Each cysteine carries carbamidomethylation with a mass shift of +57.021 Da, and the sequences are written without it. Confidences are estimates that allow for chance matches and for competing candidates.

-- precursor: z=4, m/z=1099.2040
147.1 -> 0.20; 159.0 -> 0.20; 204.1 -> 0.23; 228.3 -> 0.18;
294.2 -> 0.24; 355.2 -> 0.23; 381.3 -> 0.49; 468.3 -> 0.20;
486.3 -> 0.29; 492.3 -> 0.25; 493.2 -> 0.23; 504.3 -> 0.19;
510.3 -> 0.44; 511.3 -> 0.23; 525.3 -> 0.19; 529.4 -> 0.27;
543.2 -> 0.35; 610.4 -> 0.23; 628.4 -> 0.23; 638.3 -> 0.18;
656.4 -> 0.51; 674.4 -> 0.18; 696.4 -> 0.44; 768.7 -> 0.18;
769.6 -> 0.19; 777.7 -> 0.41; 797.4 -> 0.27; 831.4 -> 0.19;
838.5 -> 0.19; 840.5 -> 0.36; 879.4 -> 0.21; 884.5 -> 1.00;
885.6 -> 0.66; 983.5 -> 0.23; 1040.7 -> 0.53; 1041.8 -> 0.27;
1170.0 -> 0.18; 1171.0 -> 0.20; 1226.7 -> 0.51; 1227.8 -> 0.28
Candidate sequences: no reliable match

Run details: Material from Homo sapiens was analysed. Recorded for this sample: material: fresh frozen brain tissue; clinical group: normal brain. The instrument in this experiment was Orbitrap Fusion Lumos. Fragment masses are of low resolution, good to about 0.5 m/z.